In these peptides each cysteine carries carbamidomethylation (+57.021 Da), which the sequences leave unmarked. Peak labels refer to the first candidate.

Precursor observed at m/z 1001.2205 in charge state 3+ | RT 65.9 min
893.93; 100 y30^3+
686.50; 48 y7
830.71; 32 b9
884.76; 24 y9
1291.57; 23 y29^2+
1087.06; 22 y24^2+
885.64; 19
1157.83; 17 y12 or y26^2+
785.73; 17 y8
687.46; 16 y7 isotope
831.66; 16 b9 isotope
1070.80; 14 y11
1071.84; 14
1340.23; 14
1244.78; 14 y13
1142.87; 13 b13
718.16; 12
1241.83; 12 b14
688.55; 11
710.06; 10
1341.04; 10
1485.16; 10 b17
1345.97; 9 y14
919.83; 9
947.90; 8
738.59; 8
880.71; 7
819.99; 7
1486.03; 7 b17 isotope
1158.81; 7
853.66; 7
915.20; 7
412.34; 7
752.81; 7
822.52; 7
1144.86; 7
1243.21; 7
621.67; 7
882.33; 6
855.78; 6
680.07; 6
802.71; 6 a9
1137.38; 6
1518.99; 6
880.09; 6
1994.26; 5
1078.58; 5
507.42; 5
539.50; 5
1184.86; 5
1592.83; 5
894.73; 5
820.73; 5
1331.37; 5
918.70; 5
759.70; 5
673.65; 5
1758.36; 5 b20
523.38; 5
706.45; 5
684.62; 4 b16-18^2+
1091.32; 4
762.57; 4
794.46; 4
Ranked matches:
#1 LPLPPGLAAPGSAVGSVTATSSSVVVPGAADKK (very likely)
Modifications: none
Theoretical neutral mass: 3000.6496 Da
Error: -3.3 ppm
Intensity explained: 57%
Protein match: LP18708p (nocte, Q9W2U7)
Protein positions: 1307-1339
Taxon: Drosophila melanogaster
Precursor neutral mass: 3000.640 Da

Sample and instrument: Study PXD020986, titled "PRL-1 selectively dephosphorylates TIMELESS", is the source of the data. Sample from Drosophila melanogaster. Conditions of this sample: strain: S2; material: cells, immunoprecipitated gel band. The protease used was trypsin. Mass spectrometer: LTQ Orbitrap Elite. Fragmentation method: CID. Fragment tolerance: 0.5 m/z.